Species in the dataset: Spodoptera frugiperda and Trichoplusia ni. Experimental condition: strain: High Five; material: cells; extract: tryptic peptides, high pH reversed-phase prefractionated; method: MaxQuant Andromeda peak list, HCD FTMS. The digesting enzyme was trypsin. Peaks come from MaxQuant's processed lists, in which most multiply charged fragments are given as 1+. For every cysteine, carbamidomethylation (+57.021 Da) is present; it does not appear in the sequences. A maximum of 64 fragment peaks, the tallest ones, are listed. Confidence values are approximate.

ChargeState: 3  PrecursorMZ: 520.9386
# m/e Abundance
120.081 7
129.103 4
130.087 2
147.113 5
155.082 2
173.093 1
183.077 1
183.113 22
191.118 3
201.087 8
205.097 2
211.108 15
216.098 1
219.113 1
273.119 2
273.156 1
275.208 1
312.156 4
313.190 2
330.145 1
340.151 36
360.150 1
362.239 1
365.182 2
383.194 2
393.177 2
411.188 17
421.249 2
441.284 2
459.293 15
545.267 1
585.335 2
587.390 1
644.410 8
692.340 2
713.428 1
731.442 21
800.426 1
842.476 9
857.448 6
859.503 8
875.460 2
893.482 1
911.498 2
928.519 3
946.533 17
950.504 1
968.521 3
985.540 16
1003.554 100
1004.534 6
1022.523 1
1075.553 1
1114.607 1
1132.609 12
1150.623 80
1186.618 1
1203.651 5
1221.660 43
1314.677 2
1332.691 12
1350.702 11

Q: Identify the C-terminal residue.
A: It is lysine (K).

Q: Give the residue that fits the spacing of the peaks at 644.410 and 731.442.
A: Taking the difference yields 87.032, in agreement with serine (S), residue mass 87.032.

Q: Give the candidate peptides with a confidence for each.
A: [Gln->pyro-Glu]-QVEAFGSQSGKPSKK
Chance of being right: 0.99

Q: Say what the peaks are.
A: y(1) (147.113), y(2) (275.208), y(3) (362.239), y(4) (459.293), y(5) (587.390), y(6) (644.410), y(7) (731.442), y(8) (859.503), y(9) (946.533), y(10) (1003.554), y(11) (1150.623), y(12) (1221.660), y(13) (1350.702), b(2) (211.108), b(3) (340.151), b(4) (411.188), y(1)-H2O (129.103), y(1)-NH3 (130.087), y(4)-H2O (441.284), y(7)-H2O (713.428), y(8)-NH3 (842.476), y(8)-H2O^2+ (421.249), y(9)-H2O (928.519), y(10)-H2O (985.540), y(11)-H2O (1132.609), y(12)-H2O (1203.651), y(13)-H2O (1332.691), b(4)-H2O (393.177), a(2) (183.113), a(3) (312.156), a(4) (383.194), internal EA-CO (173.093), internal EA-H2O (183.077), internal AF-CO (191.118), internal EA (201.087), internal FG (205.097), internal SQ (216.098), internal AF (219.113), internal GSQ (273.119), internal SGK (273.156), internal KPS (313.190), internal GSQS (360.150), Imm-F (120.081)

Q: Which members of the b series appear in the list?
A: b2, b3 and b4.

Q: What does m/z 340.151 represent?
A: The signal at m/z 340.151 corresponds to b(3), namely the first 3 residues (QVE), charge 1+.

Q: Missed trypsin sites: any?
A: 1, C-terminal to K14.

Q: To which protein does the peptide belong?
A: Peptidyl-prolyl cis-trans isomerase (LOC113500627, A0A7E5WAQ5, Trichoplusia ni), residues 141 to 155.